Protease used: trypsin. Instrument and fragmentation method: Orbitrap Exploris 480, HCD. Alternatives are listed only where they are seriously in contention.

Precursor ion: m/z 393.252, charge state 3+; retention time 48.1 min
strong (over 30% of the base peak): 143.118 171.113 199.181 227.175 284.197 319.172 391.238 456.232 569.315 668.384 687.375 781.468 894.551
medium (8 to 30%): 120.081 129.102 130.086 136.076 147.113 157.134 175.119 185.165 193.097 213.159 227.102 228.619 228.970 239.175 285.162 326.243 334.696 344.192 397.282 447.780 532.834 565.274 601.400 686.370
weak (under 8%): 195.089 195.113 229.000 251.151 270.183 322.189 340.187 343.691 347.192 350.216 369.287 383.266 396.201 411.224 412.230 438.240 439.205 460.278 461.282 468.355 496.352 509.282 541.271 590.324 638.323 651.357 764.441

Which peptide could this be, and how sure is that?
  IGILLVLHGSR - confident

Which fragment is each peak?
mz,ion
175.119,y1
319.172,y3
456.232,y4
228.619,y4++
569.315,y5
285.162,y5++
668.384,y6
334.696,y6++
781.468,y7
391.238,y7++
894.551,y8
447.780,y8++
532.834,y10++
171.113,b2
284.197,b3
397.282,b4
439.205,y4-NH3
651.357,y6-NH3
764.441,y7-NH3
143.118,a2
369.287,a4
185.165,int LV-CO
195.089,int HG
199.181,int IL-CO
213.159,int LV
227.175,int IL
251.151,int LH
326.243,int LLV
350.216,int VLH